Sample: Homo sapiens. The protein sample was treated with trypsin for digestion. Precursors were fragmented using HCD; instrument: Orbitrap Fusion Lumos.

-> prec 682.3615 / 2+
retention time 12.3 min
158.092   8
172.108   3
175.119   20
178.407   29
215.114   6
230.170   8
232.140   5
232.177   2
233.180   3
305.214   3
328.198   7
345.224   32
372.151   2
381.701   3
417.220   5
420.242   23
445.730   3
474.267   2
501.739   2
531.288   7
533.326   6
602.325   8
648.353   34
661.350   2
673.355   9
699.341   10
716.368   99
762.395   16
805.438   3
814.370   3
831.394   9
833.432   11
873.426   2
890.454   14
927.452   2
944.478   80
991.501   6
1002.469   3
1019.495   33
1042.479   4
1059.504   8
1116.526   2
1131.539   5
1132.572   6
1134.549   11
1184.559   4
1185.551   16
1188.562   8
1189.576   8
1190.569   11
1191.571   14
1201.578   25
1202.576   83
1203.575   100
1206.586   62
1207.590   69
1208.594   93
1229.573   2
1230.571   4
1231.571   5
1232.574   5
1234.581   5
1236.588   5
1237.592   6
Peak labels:
ion	m/z
y_1 +R	175.119
y_2 +G	232.140
y_3 +L	345.224
y_4 +E	474.267
y_5 +G	531.288
y_6 +A	602.325
y_7 +N	716.368
y_8 +D	831.394
y_9 +L	944.478
b_1 +[TMTpro]-D	420.242
b_2 +L	533.326
b_3 +D	648.353
b_4 +N	762.395
b_5 +A	833.432
b_6 +G	890.454
b_7 +E	1019.495
b_8 +L	1132.572
y_1-NH3	158.092
y_2-NH3	215.114
y_3-NH3	328.198
y_7-NH3	699.341
y_8-NH3	814.370
y_9-NH3	927.452
b_6-NH3	873.426
b_7-NH3	1002.469
a_5	805.438
a_7	991.501
precursor-H2O 2+	673.355
int NAGE	372.151
cleaved tag	305.214
Call: [TMTpro]-DLDNAGELGR [secure]
Precursor mass error: +1.5 ppm
Bond coverage: 9 of 9
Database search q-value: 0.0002
Protein match: DNA-directed RNA polymerase I subunit RPA1 (POLR1A, O95602)
Location: 1376-1385
Taxon: Homo sapiens
Measured neutral mass: 1362.708 Da
Order taken from the database: none